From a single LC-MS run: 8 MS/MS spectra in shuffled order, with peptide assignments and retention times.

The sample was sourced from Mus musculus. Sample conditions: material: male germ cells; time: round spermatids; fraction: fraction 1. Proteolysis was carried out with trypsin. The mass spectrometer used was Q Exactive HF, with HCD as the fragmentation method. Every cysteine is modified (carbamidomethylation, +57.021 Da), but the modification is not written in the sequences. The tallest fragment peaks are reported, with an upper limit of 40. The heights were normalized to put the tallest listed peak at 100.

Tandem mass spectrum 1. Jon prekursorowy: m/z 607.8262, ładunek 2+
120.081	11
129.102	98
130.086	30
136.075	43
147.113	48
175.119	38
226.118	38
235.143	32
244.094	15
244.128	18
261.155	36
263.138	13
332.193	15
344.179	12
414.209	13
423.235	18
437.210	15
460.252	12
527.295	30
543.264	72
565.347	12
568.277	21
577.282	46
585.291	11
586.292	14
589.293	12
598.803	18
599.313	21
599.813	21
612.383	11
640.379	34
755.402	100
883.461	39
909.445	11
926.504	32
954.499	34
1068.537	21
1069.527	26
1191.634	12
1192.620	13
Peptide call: RQELLDQANK
Certainty: 99%
Fragment matches: 147.113: y1+ | 261.155: y2+ | 332.193: y3+ | 460.252: y4+ | 414.209: b3+ | 527.295: b4+ | 640.379: b5+ | 755.402: b6+ | 883.461: b7+ | 954.499: b8+ | 1068.537: b9+ | 129.102: y1-H2O+ | 130.086: y1-NH3+ | 244.128: y2-NH3+ | 612.383: a5+ | 926.504: a8+ | 599.313: parent-NH3++ | 244.094: int DQ | 599.813: parent-NH3++ M+1
Recorded at 19.1 min

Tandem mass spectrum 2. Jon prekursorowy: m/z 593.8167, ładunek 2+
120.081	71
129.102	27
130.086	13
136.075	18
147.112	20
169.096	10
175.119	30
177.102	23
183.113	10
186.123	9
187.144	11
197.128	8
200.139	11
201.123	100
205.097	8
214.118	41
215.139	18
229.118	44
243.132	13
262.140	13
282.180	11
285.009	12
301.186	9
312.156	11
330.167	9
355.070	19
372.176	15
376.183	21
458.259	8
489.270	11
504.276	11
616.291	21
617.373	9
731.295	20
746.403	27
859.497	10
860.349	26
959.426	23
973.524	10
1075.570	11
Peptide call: VNIEELINDK
Certainty: 99%
Fragment matches: 147.112: y1+ | 262.140: y2+ | 376.183: y3+ | 489.270: y4+ | 973.524: y8+ | 214.118: b2+ | 129.102: y1-H2O+ | 130.086: y1-NH3+ | 186.123: a2+
Recorded at 66.8 min

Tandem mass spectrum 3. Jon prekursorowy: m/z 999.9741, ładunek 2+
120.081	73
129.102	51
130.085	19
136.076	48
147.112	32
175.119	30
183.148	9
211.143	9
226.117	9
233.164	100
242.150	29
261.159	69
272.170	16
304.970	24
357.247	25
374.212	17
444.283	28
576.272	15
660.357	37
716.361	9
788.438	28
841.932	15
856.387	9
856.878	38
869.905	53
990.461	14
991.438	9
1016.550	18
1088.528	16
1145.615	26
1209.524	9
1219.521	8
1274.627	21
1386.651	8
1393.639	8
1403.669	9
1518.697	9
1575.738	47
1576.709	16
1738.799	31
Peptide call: FLYGDEEEDIKSESPLK
Certainty: 99%
Fragment matches: 147.112: y1+ | 357.247: y3+ | 444.283: y4+ | 660.357: y6+ | 788.438: y7+ | 1016.550: y9+ | 1145.615: y10+ | 1274.627: y11+ | 1403.669: y12+ | 1518.697: y13+ | 1575.738: y14+ | 1738.799: y15+ | 869.905: y15++ | 261.159: b2+ | 129.102: y1-H2O+ | 130.085: y1-NH3+ | 1386.651: y12-NH3+ | 233.164: a2+ | 183.148: int PL-CO | 211.143: int PL | 120.081: Imm-F | 136.076: Imm-Y
Recorded at 57.6 min

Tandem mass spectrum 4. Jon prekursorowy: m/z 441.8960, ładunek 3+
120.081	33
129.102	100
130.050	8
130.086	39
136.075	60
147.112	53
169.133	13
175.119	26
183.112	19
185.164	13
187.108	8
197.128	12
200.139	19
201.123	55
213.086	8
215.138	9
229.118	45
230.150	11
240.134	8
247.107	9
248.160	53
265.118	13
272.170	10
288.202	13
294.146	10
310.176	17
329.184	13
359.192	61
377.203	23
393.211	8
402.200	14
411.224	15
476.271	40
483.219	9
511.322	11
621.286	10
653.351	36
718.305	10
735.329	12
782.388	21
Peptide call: AKEYENLVETK
Certainty: 99%
Fragment matches: 147.112: y1+ | 248.160: y2+ | 377.203: y3+ | 476.271: y4+ | 200.139: b2+ | 329.184: b3+ | 621.286: b5+ | 735.329: b6+ | 129.102: y1-H2O+ | 130.086: y1-NH3+ | 230.150: y2-H2O+ | 359.192: y3-H2O+ | 183.112: b2-NH3+ | 718.305: b6-NH3+ | 201.123: int VE-CO | 229.118: int VE | 136.075: Imm-Y
Recorded at 28.2 min

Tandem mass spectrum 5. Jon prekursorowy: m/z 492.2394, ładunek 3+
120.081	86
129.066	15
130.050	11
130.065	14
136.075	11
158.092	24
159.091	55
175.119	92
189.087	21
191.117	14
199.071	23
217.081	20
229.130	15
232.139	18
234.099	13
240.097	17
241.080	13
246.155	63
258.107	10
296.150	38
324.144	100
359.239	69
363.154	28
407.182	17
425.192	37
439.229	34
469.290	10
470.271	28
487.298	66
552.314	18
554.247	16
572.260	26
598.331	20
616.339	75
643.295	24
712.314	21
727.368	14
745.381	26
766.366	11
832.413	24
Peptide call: HWTFASEEQLAR
Certainty: 99%
Fragment matches: 175.119: y1+ | 246.155: y2+ | 359.239: y3+ | 487.298: y4+ | 616.339: y5+ | 745.381: y6+ | 832.413: y7+ | 324.144: b2+ | 425.192: b3+ | 572.260: b4+ | 643.295: b5+ | 158.092: y1-NH3+ | 229.130: y2-NH3+ | 470.271: y4-NH3+ | 598.331: y5-H2O+ | 727.368: y6-H2O+ | 407.182: b3-H2O+ | 554.247: b4-H2O+ | 712.314: b6-H2O+ | 296.150: a2+ | 189.087: int SE-CO | 199.071: int SE-H2O | 217.081: int SE | 240.097: int EQ-H2O | 258.107: int EQ | 120.081: Imm-F | 159.091: Imm-W
Recorded at 49.5 min

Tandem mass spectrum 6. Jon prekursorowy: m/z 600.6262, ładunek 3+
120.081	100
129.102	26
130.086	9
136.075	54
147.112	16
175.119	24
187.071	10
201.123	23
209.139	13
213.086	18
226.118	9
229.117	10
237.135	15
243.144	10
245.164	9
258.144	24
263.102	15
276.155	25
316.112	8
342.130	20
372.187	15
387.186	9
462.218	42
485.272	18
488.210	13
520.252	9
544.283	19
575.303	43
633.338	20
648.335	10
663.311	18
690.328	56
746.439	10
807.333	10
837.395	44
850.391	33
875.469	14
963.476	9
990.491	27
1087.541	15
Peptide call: NKELYSDLFDIGEEK
Certainty: 99%
Fragment matches: 147.112: y1+ | 276.155: y2+ | 462.218: y4+ | 575.303: y5+ | 690.328: y6+ | 837.395: y7+ | 243.144: b2+ | 372.187: b3+ | 485.272: b4+ | 648.335: b5+ | 850.391: b7+ | 963.476: b8+ | 129.102: y1-H2O+ | 130.086: y1-NH3+ | 258.144: y2-H2O+ | 387.186: y3-H2O+ | 226.118: b2-NH3+ | 187.071: int GE | 201.123: int DL-CO | 229.117: int DL | 263.102: int FD | 316.112: int GEE | 120.081: Imm-F | 136.075: Imm-Y
Recorded at 72.0 min

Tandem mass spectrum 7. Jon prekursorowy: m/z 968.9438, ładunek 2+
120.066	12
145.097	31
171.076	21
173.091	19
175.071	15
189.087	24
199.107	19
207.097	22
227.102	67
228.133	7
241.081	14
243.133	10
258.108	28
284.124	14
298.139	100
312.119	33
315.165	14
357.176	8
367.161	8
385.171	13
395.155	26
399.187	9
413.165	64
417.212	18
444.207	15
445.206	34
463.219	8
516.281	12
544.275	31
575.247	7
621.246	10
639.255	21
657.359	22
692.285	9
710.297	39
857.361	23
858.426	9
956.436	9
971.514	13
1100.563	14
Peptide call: [Gln->pyro-Glu]-QEATPEAFVLSNLEMSST
Certainty: 99%
Fragment matches: 120.066: y1+ | 207.097: y2+ | 241.081: b2+ | 312.119: b3+ | 413.165: b4+ | 639.255: b6+ | 710.297: b7+ | 857.361: b8+ | 956.436: b9+ | 189.087: y2-H2O+ | 395.155: b4-H2O+ | 621.246: b6-H2O+ | 692.285: b7-H2O+ | 284.124: a3+ | 385.171: a4+ | 298.139: int PEA | 315.165: int LSN | 357.176: int NLE | 399.187: int EATP | 444.207: int SNLE | 445.206: int PEAF | 544.275: int PEAFV | 657.359: int PEAFVL
Recorded at 86.4 min

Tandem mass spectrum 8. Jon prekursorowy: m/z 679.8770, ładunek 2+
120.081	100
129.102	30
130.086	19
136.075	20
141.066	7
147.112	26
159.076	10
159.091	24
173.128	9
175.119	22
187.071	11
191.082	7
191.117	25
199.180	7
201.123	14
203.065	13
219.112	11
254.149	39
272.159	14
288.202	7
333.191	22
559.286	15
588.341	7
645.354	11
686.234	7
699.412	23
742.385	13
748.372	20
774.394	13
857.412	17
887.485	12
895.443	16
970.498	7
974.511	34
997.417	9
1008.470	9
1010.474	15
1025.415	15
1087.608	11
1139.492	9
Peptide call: ASIISLEAQEAVK
Certainty: 99%
Fragment matches: 147.112: y1+ | 645.354: y6+ | 774.394: y7+ | 887.485: y8+ | 974.511: y9+ | 159.076: b2+ | 272.159: b3+ | 129.102: y1-H2O+ | 130.086: y1-NH3+ | 141.066: b2-H2O+ | 254.149: b3-H2O+
Recorded at 55.0 min